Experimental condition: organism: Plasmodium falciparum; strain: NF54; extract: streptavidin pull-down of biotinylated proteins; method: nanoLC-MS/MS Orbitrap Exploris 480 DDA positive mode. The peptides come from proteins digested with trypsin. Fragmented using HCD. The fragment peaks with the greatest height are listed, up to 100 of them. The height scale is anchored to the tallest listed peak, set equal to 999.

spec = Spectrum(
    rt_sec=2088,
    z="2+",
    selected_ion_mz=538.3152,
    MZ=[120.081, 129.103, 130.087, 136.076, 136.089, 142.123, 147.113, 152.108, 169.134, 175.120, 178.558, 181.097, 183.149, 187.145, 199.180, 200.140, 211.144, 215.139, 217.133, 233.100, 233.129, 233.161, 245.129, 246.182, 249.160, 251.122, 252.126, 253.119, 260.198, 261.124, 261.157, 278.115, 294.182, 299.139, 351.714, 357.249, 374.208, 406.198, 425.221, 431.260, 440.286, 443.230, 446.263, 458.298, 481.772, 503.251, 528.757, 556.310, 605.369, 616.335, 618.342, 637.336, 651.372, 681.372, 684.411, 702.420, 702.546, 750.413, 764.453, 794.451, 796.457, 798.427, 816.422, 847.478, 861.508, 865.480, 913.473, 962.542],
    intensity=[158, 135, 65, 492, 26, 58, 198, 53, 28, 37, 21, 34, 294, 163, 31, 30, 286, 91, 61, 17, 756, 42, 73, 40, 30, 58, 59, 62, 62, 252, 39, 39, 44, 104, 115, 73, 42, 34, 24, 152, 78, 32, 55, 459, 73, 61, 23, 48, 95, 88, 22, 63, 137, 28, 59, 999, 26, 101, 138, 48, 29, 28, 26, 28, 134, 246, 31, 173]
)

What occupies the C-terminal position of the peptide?
Lysine (K).

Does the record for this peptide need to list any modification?
No, none to report.

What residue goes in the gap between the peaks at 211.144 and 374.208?
The spacing comes out at 163.064. That corresponds to tyrosine (Y), residue mass 163.063.

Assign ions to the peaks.
120.081 → immonium F
129.103 → y1-H2O
130.087 → y1-NH3
136.076 → immonium Y
147.113 → y1
183.149 → a2
187.145 → internal-TL-CO
211.144 → b2
215.139 → internal-TL
217.133 → internal-PF-CO
233.129 → internal-PY-CO
245.129 → internal-PF
260.198 → y2
261.124 → internal-PY
294.182 → y5-H2O²⁺
351.714 → y6²⁺
374.208 → b3
440.286 → y4-H2O
443.230 → internal-PFPT
458.298 → y4
481.772 → y8²⁺
605.369 → y5
684.411 → y6-H2O
702.420 → y6
798.427 → b7-H2O
816.422 → b7
847.478 → y7-H2O
865.480 → y7
962.542 → y8

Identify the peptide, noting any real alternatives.
  IPYPFPTLK (prob. 99%)

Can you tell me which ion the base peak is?
Identity of m/z 702.420: y6 - the last 6 residues (PFPTLK), charge 1+.

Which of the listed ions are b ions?
b2, b3 and b7.

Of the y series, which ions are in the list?
y1, y2, y4, y5, y6, y7 and y8.

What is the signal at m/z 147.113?
The annotation at m/z 147.113 is y1, which stands for the last residue (K), charge 1+.